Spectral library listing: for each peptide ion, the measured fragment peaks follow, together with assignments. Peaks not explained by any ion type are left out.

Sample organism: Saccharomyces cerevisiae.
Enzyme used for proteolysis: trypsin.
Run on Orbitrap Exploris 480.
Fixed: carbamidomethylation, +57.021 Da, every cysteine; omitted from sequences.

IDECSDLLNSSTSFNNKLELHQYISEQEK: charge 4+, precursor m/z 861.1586
102.055 11 Imm-E
110.072 19 Imm-H
130.086 12 y1-NH3
133.043 23 Imm-C(cam)
201.124 47 a2
229.119 100 b2
316.150 33 internal-SDL
345.085 14 internal-CSD-H2O
358.161 28 b3
363.095 35 internal-CSD
405.105 24 internal-DEC
533.260 16 y4
581.281 11 y9^2
587.209 13 b5-H2O
620.288 56 y5
720.248 31 b6
733.374 32 y6
832.729 16 y21^3
833.339 17 b7
896.428 48 y7
936.984 19 y15^2
1024.499 27 y8
1054.027 35 y17^2
1104.534 27 y18^2
1148.060 15 y19^2
1148.565 27 y19^2+i
1161.550 32 y9
1191.576 39 y20^2
1240.107 26 y21-NH3^2
1248.611 64 y21^2
1274.642 19 y10
1305.160 17 y22^2
Confidence: 99%

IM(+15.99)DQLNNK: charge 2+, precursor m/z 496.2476
129.103 52 y1-H2O
130.087 8 y1-NH3
147.113 21 y1
197.129 26 b2-CH4SO
244.131 13 y2-NH3
261.127 18 b2
261.157 33 y2
312.158 5 b3-CH4SO
357.179 10 y6-H2O^2
358.172 15 y3-NH3
375.200 42 y3
376.156 10 b3
391.130 12 internal-M(+15.99)DQ
407.708 14 y7-CH4SO^2
439.705 10 y7^2
440.215 9 b4-CH4SO
464.248 28 parent-CH4SO^2
476.217 5 a4
488.282 33 y4
504.216 16 b4
599.317 16 y5-NH3
616.346 21 y5
714.343 9 y6-NH3
731.367 100 y6
814.403 46 y7-CH4SO
878.403 38 y7
Confidence: 99%